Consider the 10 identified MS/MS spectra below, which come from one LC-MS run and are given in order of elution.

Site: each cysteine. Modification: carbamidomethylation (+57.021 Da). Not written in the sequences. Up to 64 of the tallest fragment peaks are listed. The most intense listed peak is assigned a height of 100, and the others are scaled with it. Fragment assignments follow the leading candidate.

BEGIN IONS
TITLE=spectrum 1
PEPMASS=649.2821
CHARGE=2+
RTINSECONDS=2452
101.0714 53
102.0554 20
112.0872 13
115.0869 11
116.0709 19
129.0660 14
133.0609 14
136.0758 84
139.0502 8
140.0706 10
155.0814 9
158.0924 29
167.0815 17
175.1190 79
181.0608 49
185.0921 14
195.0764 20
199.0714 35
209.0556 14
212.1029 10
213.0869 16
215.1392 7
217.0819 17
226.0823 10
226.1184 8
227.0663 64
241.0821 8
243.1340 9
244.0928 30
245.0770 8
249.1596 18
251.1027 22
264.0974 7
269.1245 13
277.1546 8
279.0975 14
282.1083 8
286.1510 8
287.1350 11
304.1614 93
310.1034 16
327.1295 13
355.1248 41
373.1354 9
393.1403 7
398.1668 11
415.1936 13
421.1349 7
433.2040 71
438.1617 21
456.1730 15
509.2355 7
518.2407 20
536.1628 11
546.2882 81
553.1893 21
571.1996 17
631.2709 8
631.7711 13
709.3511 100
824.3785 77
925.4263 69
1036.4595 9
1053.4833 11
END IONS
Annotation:
m/z 101.07: immonium Q
m/z 102.06: a1+
m/z 112.09: immonium R-NH3
m/z 136.08: immonium Y
m/z 158.09: y1-NH3+
m/z 175.12: y1+
m/z 215.14: internal LE-CO
m/z 217.08: a2+
m/z 227.07: b2-H2O+
m/z 243.13: internal LE
m/z 244.09: internal DQ
m/z 245.08: b2+
m/z 249.16: internal YL-CO
m/z 251.10: internal DY-CO
m/z 277.15: internal YL
m/z 279.10: internal DY
m/z 286.15: y2-H2O+
m/z 287.14: y2-NH3+
m/z 304.16: y2+
m/z 355.12: b3-H2O+
m/z 373.14: b3+
m/z 415.19: y3-H2O+
m/z 433.20: y3+
m/z 456.17: b4-H2O+
m/z 518.24: y8-H2O++
m/z 546.29: y4+
m/z 571.20: b5-H2O+
m/z 709.35: y5+
m/z 824.38: y6+
m/z 925.43: y7+
m/z 1036.46: y8-NH3+
m/z 1053.48: y8+
Candidates:
  EDQTDYLEER [secure]
Chemical formula: C53H80N14O24
Theoretical neutral mass: 1296.5470 Da
Precursor mass error: +2.0 ppm
Backbone bonds with an ion: 8 of 9
Species: Brugia malayi

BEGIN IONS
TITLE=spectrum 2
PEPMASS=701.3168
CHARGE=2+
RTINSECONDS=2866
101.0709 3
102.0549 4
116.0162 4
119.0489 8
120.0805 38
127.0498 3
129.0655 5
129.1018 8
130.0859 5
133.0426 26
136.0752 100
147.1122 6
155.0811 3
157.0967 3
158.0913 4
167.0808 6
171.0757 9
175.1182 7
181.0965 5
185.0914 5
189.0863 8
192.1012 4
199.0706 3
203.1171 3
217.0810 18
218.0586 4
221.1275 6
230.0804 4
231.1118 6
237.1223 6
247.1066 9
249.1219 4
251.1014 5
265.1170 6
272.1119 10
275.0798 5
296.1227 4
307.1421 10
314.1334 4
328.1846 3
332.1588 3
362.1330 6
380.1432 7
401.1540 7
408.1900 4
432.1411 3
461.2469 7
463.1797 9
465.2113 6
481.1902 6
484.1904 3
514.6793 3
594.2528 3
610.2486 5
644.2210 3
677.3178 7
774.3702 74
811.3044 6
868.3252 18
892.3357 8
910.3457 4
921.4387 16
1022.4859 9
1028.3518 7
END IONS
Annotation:
m/z 102.05: immonium E
m/z 120.08: immonium F
m/z 136.08: immonium Y
m/z 157.10: internal PS-CO
m/z 158.09: y1-NH3+
m/z 167.08: internal PS-H2O
m/z 175.12: y1+
m/z 185.09: internal PS
m/z 189.09: a2+
m/z 199.07: b2-H2O+
m/z 217.08: b2+
m/z 221.13: internal TF-CO
m/z 231.11: internal TF-H2O
m/z 237.12: internal YT-CO
m/z 247.11: internal YT-H2O
m/z 249.12: internal TF
m/z 265.12: internal YT
m/z 296.12: internal PSE-H2O
m/z 314.13: internal PSE
m/z 332.16: internal FPS
m/z 362.13: b3-H2O+
m/z 380.14: b3+
m/z 461.25: y4+
m/z 463.18: b4-H2O+
m/z 481.19: b4+
m/z 610.25: b5-H2O+
m/z 677.32: y6+
m/z 774.37: y7+
m/z 921.44: y8+
m/z 1022.49: y9+
Candidates:
  TDYTFPSEANTR [secure]
Chemical formula: C60H88N16O23
Theoretical neutral mass: 1400.6208 Da
Precursor mass error: -1.3 ppm
Backbone bonds with an ion: 7 of 11
Species: Brugia malayi

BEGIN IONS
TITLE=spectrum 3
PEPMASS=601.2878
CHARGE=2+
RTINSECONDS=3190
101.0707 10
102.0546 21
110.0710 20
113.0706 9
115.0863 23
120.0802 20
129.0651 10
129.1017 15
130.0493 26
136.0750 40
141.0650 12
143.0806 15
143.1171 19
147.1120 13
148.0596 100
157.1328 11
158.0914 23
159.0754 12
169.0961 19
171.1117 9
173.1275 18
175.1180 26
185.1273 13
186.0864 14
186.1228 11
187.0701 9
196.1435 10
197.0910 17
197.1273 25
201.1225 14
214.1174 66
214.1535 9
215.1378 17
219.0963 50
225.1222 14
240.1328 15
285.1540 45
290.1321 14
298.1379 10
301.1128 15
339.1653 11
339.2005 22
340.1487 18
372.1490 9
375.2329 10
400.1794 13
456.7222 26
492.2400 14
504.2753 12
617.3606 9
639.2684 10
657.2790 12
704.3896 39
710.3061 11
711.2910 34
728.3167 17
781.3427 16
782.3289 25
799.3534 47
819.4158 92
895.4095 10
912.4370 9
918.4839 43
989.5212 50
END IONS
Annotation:
m/z 101.07: a1+
m/z 102.05: immonium E
m/z 130.05: y1-H2O+
m/z 148.06: y1+
m/z 214.15: a2+
m/z 219.10: y2+
m/z 225.12: b2-NH3+
m/z 290.13: y3+
m/z 301.11: internal ADN
m/z 339.17: b3-H2O+
m/z 340.15: b3-NH3+
m/z 372.15: internal ADNA
m/z 639.27: b6-H2O+
m/z 657.28: b6+
m/z 710.31: b7-H2O+
m/z 711.29: b7-NH3+
m/z 728.32: b7+
m/z 781.34: b8-H2O+
m/z 782.33: b8-NH3+
m/z 799.35: b8+
m/z 895.41: b9-NH3+
m/z 912.44: b9+
Candidates:
  QLDADNAAIAAE [secure]
Chemical formula: C49H80N14O21
Theoretical neutral mass: 1200.5622 Da
Precursor mass error: -1.0 ppm
Backbone bonds with an ion: 6 of 11
Species: Brugia malayi
Probable second peptide in the scan: VNAVDSIELSR, charge 2, m/z 601.82; its peaks: y1+ 175.12, b2+ 214.12, b3+ 285.15, y3+ 375.23, y4+ 504.28, y5+ 617.36, y6+ 704.39, y7+ 819.42, y8+ 918.48, y9+ 989.52

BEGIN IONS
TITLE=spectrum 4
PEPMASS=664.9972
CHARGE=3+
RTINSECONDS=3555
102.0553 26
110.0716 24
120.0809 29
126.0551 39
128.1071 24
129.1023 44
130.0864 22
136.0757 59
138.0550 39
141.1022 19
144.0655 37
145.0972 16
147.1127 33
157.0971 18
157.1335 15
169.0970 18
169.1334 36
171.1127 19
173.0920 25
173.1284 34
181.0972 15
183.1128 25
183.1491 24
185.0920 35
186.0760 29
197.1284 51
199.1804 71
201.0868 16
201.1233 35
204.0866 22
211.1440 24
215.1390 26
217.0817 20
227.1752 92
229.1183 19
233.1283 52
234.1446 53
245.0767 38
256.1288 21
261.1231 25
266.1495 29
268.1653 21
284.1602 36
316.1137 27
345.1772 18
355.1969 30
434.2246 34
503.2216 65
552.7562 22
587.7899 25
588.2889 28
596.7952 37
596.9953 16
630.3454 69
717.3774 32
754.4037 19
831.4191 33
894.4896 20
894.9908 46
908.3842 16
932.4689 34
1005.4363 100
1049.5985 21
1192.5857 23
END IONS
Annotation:
m/z 102.06: immonium E
m/z 129.10: y1-H2O+
m/z 130.09: y1-NH3+
m/z 136.08: immonium Y
m/z 147.11: y1+
m/z 173.09: y3-H2O++
m/z 173.13: a2+
m/z 183.11: b2-H2O+
m/z 201.12: b2+
m/z 234.14: y2+
m/z 268.17: internal PVA
m/z 284.16: b3-H2O+
m/z 316.11: internal DEA
m/z 345.18: y3-H2O+
m/z 355.20: b4-H2O+
m/z 434.22: y4+
m/z 587.79: y11-H2O++
m/z 588.29: y11-H2O++ iso1
m/z 596.80: y11++
m/z 630.35: y6+
m/z 717.38: y7+
m/z 831.42: y8+
m/z 932.47: y9+
m/z 1192.59: y11+
Candidates:
  VTTAIDEAPYTNSPVAESK [secure]
Chemical formula: C86H137N21O33
Theoretical neutral mass: 1991.9688 Da
Precursor mass error: +0.5 ppm
Backbone bonds with an ion: 9 of 18

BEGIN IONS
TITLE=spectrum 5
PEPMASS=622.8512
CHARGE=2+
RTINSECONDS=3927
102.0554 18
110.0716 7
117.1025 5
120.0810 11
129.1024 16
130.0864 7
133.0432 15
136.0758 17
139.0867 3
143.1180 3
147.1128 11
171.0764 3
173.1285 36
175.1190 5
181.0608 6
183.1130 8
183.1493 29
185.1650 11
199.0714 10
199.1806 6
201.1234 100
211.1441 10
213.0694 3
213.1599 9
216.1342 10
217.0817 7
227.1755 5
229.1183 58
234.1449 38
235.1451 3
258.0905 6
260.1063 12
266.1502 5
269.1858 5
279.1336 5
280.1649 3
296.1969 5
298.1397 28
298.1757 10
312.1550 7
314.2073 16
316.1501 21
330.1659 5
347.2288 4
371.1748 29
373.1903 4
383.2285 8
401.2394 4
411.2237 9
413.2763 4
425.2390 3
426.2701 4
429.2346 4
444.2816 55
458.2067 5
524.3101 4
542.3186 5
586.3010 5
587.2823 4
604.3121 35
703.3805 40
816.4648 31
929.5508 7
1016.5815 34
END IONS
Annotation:
m/z 102.06: immonium E
m/z 129.10: y1-H2O+
m/z 130.09: y1-NH3+
m/z 133.04: immonium C(cam)
m/z 147.11: y1+
m/z 183.15: internal PI-CO
m/z 185.17: internal LV-CO
m/z 199.07: internal ES-H2O
m/z 199.18: internal LL-CO
m/z 201.12: a2+
m/z 211.14: internal PI
m/z 213.16: internal LV
m/z 216.13: y2-H2O+
m/z 217.08: internal ES
m/z 227.18: internal LL
m/z 229.12: b2+
m/z 234.14: y2+
m/z 258.09: internal CP
m/z 260.11: internal VC
m/z 280.16: internal PIS-H2O
m/z 296.20: internal SLL-H2O
m/z 298.14: b3-H2O+
m/z 298.18: internal PIS
m/z 312.16: internal ESL-H2O
m/z 314.21: internal SLL
m/z 316.15: b3+
m/z 330.17: internal ESL
m/z 347.23: y3+
m/z 371.17: internal CPI
m/z 373.19: internal LVC
m/z 401.24: a4+
m/z 411.22: b4-H2O+
m/z 413.28: internal SLLV
m/z 426.27: y4-H2O+
m/z 429.23: b4+
m/z 444.28: y4+
m/z 458.21: internal CPIS
m/z 524.31: b5-H2O+
m/z 542.32: b5+
m/z 586.30: y5-H2O+
m/z 587.28: y5-NH3+
m/z 604.31: y5+
m/z 703.38: y6+
m/z 816.46: y7+
m/z 929.55: y8+
m/z 1016.58: y9+
Candidates:
  VESLLVCPISK [secure]
Chemical formula: C55H97N13O17S
Theoretical neutral mass: 1243.6846 Da
Precursor mass error: +2.6 ppm
Backbone bonds with an ion: 9 of 10

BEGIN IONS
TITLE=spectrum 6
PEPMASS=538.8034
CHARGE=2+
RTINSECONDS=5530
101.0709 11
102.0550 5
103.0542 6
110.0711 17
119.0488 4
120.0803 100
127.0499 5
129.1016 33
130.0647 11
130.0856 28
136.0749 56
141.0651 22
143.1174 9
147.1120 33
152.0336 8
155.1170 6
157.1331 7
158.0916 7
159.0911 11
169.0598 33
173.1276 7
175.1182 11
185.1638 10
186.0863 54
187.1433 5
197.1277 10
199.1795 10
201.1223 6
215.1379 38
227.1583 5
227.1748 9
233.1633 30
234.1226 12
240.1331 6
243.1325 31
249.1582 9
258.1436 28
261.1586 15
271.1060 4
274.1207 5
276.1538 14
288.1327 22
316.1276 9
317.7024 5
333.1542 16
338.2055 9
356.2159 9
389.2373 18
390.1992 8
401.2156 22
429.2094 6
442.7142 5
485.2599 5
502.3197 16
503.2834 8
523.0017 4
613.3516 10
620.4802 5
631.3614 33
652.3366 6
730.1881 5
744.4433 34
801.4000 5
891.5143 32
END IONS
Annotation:
m/z 102.06: immonium E
m/z 120.08: immonium F
m/z 129.10: y1-H2O+
m/z 130.09: y1-NH3+
m/z 147.11: y1+
m/z 158.09: a2+
m/z 169.06: b2-NH3+
m/z 186.09: b2+
m/z 199.18: internal IL-CO
m/z 215.14: internal LE-CO
m/z 227.17: internal IL
m/z 233.16: internal FL-CO
m/z 243.13: internal LE
m/z 258.14: y2-H2O+
m/z 261.16: internal FL
m/z 276.15: y2+
m/z 316.13: b3-NH3+
m/z 333.15: b3+
m/z 338.21: internal LEI-H2O
m/z 356.22: internal LEI
m/z 389.24: y3+
m/z 390.20: internal FLE
m/z 429.21: b4-NH3+
m/z 485.26: internal EILE
m/z 502.32: y4+
m/z 503.28: y8++
m/z 613.35: y5-H2O+
m/z 631.36: y5+
m/z 744.44: y6+
m/z 891.51: y7+
Candidates:
  ANFLEILEK [secure]
Chemical formula: C50H81N11O15
Theoretical neutral mass: 1075.5914 Da
Precursor mass error: +0.8 ppm
Backbone bonds with an ion: 8 of 8

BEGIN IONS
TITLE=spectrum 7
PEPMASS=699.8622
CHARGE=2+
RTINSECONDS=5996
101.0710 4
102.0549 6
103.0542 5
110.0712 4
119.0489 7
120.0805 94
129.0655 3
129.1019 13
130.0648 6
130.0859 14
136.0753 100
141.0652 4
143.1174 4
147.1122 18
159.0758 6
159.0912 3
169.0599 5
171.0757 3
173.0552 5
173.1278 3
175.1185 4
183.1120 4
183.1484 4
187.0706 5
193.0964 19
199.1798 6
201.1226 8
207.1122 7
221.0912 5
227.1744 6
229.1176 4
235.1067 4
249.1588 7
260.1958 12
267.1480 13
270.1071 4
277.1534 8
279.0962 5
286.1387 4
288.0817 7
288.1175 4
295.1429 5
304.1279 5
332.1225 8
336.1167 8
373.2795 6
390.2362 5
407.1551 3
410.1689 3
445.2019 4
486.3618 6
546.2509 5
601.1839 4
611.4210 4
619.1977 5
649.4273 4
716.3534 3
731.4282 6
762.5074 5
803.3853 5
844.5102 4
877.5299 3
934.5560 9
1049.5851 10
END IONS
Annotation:
m/z 102.05: a1+
m/z 129.10: y1-H2O+
m/z 130.09: y1-NH3+
m/z 136.08: immonium Y
m/z 147.11: y1+
m/z 159.08: a2+
m/z 169.06: b2-H2O+
m/z 187.07: b2+
m/z 260.20: y2+
m/z 286.14: internal GDL
m/z 288.08: internal DGD
m/z 332.12: b3-H2O+
m/z 336.12: internal GYD
m/z 373.28: y3+
m/z 390.24: internal LYL
m/z 486.36: y4+
m/z 619.20: b6-H2O+
m/z 649.43: y5+
m/z 762.51: y6+
m/z 877.53: y7+
m/z 934.56: y8+
m/z 1049.59: y9+
Candidates:
  EGYDGDLYLLLK [secure]
Chemical formula: C65H99N13O21
Theoretical neutral mass: 1397.7078 Da
Precursor mass error: +1.4 ppm
Backbone bonds with an ion: 10 of 11

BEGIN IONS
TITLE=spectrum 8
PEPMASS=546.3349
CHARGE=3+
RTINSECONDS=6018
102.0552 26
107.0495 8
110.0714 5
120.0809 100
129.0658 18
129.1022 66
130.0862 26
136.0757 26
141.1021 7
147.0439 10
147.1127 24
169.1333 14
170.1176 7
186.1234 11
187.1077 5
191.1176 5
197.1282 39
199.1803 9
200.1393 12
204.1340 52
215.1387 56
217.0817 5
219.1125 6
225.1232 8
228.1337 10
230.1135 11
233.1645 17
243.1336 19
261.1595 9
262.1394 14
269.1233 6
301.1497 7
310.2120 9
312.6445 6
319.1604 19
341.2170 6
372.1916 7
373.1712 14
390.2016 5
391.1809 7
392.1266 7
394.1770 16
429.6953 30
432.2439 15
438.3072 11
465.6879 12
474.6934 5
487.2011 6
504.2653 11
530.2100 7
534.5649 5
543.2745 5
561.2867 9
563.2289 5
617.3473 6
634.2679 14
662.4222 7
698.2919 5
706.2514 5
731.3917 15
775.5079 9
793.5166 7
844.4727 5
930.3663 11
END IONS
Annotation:
m/z 102.06: a1+
m/z 129.10: y1-H2O+
m/z 130.09: y1-NH3+
m/z 147.11: y1+
m/z 215.14: a2+
m/z 225.12: b2-H2O+
m/z 243.13: b2+
m/z 262.14: y2+
m/z 310.21: internal PVL
m/z 341.22: internal LIN
m/z 373.17: y3-H2O+
m/z 391.18: y3+
m/z 438.31: internal IKPV
m/z 504.27: y4+
m/z 617.35: y5+
m/z 662.42: b6-H2O+
m/z 731.39: y6+
m/z 775.51: b7-H2O+
m/z 793.52: b7+
m/z 844.47: y7+
Candidates:
  ELIKPVLINLIEDK [secure]
Chemical formula: C76H133N17O22
Theoretical neutral mass: 1635.9811 Da
Precursor mass error: +1.1 ppm
Backbone bonds with an ion: 8 of 13
Species: Brugia malayi

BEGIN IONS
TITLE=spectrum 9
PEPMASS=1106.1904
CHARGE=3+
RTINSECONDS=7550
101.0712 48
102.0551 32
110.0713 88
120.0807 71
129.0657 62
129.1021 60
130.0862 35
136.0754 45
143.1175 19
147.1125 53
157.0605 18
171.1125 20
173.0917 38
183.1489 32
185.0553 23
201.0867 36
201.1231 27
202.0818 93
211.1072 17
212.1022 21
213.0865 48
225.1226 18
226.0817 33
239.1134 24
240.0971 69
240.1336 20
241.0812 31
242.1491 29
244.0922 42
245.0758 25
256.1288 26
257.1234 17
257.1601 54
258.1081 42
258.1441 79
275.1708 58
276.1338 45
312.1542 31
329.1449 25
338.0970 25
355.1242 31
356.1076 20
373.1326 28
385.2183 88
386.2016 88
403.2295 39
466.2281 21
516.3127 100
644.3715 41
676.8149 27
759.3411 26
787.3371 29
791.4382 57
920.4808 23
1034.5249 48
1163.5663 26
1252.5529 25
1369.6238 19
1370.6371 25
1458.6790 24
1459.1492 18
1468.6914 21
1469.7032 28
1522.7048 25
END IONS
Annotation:
m/z 101.07: immonium Q
m/z 102.06: immonium E
m/z 110.07: immonium H
m/z 120.08: immonium F
m/z 129.10: y1-H2O+
m/z 130.09: y1-NH3+
m/z 136.08: immonium Y
m/z 143.12: internal VA-CO
m/z 147.11: y1+
m/z 171.11: internal VA
m/z 173.09: internal AT
m/z 185.06: b2-NH3+
m/z 201.09: internal AE
m/z 201.12: internal TV
m/z 202.08: b2+
m/z 213.09: internal PD
m/z 226.08: internal EN-H2O
m/z 240.10: internal EQ-H2O
m/z 242.15: internal QL
m/z 244.09: internal EN
m/z 245.08: internal ED
m/z 257.12: internal QQ
m/z 257.16: y2-H2O+
m/z 258.11: internal EQ
m/z 258.14: y2-NH3+
m/z 275.17: y2+
m/z 276.13: internal FQ
m/z 312.15: internal PDV
m/z 329.14: internal NVD
m/z 355.12: internal QED-H2O
m/z 373.13: internal QED
m/z 385.22: y3-H2O+
m/z 386.20: y3-NH3+
m/z 403.23: y3+
m/z 516.31: y4+
m/z 644.37: y5+
m/z 759.34: a7+
m/z 787.34: b7+
m/z 791.44: y6+
m/z 920.48: y7+
m/z 1034.52: y8+
m/z 1163.57: y9+
m/z 1252.55: b12-H2O+
m/z 1369.62: b13+
m/z 1370.64: b13+ iso1
m/z 1468.69: b14+
m/z 1469.70: b14+ iso1
m/z 1522.70: b15-NH3+
Candidates:
  SNVDYAHPDVATVVAEQEDLENEFQLQQK [probable]
Chemical formula: C143H218N38O53
Theoretical neutral mass: 3315.5531 Da
Precursor mass error: -1.1 ppm
Backbone bonds with an ion: 13 of 28
Species: Brugia malayi

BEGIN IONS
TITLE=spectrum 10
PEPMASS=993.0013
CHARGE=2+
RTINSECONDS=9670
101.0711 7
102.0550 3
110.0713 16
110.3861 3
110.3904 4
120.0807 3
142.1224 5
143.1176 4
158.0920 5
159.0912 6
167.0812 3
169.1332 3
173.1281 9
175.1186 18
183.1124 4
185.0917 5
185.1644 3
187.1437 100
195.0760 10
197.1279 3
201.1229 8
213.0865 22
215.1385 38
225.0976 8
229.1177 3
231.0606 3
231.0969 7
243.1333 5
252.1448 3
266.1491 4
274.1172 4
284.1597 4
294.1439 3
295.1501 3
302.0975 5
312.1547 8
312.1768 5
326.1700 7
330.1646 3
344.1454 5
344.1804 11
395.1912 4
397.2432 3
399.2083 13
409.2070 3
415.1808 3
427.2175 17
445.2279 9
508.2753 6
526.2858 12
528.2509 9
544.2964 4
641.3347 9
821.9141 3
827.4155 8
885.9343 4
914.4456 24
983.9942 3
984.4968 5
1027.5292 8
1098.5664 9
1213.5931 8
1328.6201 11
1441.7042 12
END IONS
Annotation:
m/z 102.06: immonium E
m/z 110.07: immonium H
m/z 158.09: y1-NH3+
m/z 159.09: immonium W
m/z 173.13: internal TV-CO
m/z 175.12: y1+
m/z 183.11: internal TV-H2O
m/z 187.14: a2+
m/z 197.13: b2-H2O+
m/z 201.12: internal TV
m/z 213.09: internal ET-H2O
m/z 215.14: b2+
m/z 225.10: internal SH
m/z 229.12: internal LD
m/z 231.06: internal DD
m/z 231.10: internal ET
m/z 243.13: internal IE
m/z 274.12: internal SW
m/z 295.15: y2-NH3+
m/z 302.10: internal DDA
m/z 312.15: internal ETV-H2O
m/z 312.18: y2+
m/z 326.17: b3-H2O+
m/z 330.16: internal ETV
m/z 344.15: internal LDD
m/z 344.18: b3+
m/z 399.21: y3+
m/z 415.18: internal LDDA
m/z 427.22: b4-H2O+
m/z 445.23: b4+
m/z 526.29: b5-H2O+
m/z 528.25: y4+
m/z 544.30: b5+
m/z 641.33: y5+
m/z 827.42: y6+
m/z 885.93: y15++
m/z 914.45: y7+
m/z 983.99: parent-H2O++
m/z 984.50: parent-H2O++ iso1
m/z 1027.53: y8+
m/z 1098.57: y9+
m/z 1213.59: y10+
m/z 1328.62: y11+
m/z 1441.70: y12+
Candidates:
  TIETVLDDAISWLESHR [secure]
Chemical formula: C87H137N23O30
Theoretical neutral mass: 1983.9902 Da
Precursor mass error: -1.1 ppm
Backbone bonds with an ion: 15 of 16
Species: Brugia malayi

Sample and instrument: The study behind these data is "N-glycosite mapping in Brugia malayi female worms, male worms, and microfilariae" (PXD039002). Organism(s): Brugia malayi. Sample conditions: material: microfilariae; time: microfilariae; treatment: PNGase F deglycosylation in 18O water; extract: total tryptic peptides (no enrichment). The proteins had been digested by trypsin. How were the spectra acquired? On Q Exactive, using HCD.